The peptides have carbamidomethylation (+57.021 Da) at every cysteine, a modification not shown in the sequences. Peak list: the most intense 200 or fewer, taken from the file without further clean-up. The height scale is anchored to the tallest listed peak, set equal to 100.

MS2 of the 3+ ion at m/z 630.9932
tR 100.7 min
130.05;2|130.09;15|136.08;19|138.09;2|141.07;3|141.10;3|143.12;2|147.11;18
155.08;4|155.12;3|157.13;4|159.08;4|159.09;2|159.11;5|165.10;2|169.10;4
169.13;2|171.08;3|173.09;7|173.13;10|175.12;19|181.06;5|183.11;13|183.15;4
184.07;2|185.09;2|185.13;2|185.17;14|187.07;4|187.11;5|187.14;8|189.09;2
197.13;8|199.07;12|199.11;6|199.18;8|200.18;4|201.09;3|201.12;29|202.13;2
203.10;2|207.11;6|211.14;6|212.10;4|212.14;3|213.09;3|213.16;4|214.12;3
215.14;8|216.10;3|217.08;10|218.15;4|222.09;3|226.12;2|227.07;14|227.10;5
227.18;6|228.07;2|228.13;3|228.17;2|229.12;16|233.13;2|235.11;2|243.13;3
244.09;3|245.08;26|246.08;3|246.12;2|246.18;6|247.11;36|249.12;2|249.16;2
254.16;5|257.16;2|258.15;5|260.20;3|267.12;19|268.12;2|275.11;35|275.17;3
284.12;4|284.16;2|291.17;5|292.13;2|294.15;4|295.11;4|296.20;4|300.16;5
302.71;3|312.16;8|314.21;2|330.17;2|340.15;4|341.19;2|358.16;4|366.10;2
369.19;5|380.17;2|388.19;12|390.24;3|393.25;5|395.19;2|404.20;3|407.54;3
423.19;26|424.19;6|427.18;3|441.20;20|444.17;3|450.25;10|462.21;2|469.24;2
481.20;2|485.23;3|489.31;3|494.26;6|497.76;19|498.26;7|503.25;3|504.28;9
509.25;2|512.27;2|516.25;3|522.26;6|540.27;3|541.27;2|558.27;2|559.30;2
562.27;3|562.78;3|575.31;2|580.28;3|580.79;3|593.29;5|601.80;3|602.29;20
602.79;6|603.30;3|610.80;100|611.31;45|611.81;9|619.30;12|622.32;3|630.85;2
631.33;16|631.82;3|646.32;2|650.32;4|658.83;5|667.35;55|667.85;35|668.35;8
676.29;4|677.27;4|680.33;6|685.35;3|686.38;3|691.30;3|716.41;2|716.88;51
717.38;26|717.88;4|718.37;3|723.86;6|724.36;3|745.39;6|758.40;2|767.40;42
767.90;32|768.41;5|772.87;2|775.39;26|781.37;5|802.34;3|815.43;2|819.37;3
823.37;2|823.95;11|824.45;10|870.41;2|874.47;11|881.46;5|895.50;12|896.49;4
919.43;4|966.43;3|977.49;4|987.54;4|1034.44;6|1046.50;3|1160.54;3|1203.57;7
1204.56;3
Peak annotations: 175.12 -> y1 +R, 450.25 -> y4 +AGF, 680.33 -> y6 +TE, 469.24 -> y8²⁺ +TR, 497.76 -> y9²⁺ +G, 610.80 -> y11²⁺ +PE, 667.35 -> y12²⁺ +I, 716.88 -> y13²⁺ +V, 767.40 -> y14²⁺ +T, 823.95 -> y15²⁺ +L, 881.46 -> y16²⁺ +D, 245.08 -> b2 +ED, 358.16 -> b3 +L, 977.49 -> y9-NH3, 1203.57 -> y11-NH3, 601.80 -> y11-H2O²⁺, 602.29 -> y11-NH3²⁺, 658.83 -> y12-NH3²⁺, 758.40 -> y14-H2O²⁺, 815.43 -> y15-NH3²⁺, 227.07 -> b2-H2O, 340.15 -> b3-H2O, 441.20 -> b4-H2O, 540.27 -> b5-H2O, 217.08 -> a2, 330.17 -> a3, 141.07 -> int GT-H2O, 159.08 -> int GT, 173.09 -> int EA-CO, 173.13 -> int TV-CO, 183.11 -> int TV-H2O, 183.15 -> int IP-CO, 185.17 -> int VI-CO, 187.07 -> int EG, 187.14 -> int LT-CO, 197.13 -> int LT-H2O, 199.11 -> int PE-CO, 201.09 -> int EA, 201.12 -> int TV, 211.14 -> int IP, 213.16 -> int VI, 215.14 -> int LT, 227.10 -> int PE, 229.12 -> int DL, 284.12 -> int PEG, 296.20 -> int LTV-H2O, 314.21 -> int LTV, 541.27 -> int PEGTR, 202.13 -> int TV iso1, 228.07 -> b2-H2O iso1, 246.08 -> b2 iso1, 498.26 -> y9²⁺ iso1, 602.79 -> y11-NH3²⁺ iso1, 611.31 -> y11²⁺ iso1, 611.81 -> y11²⁺ iso2, 667.85 -> y12²⁺ iso1, 668.35 -> y12²⁺ iso2, 717.38 -> y13²⁺ iso1, 717.88 -> y13²⁺ iso2, 767.90 -> y14²⁺ iso1, 768.41 -> y14²⁺ iso2, 824.45 -> y15²⁺ iso1, 1204.56 -> y11-NH3 iso1
Best hit: EDLTVIPEGTRTEAGFR (near certain)
Mods: none
Elemental formula: C81H131N23O29
Precursor error: +5.0 ppm
Explained intensity: 55%
Bond coverage: 11 of 16
Species: Caenorhabditis elegans

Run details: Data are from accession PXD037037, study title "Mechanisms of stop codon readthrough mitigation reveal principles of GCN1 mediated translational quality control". Species in the dataset: Caenorhabditis elegans and Homo sapiens. Cleaved with trypsin. Instrument: Q Exactive HF, HCD.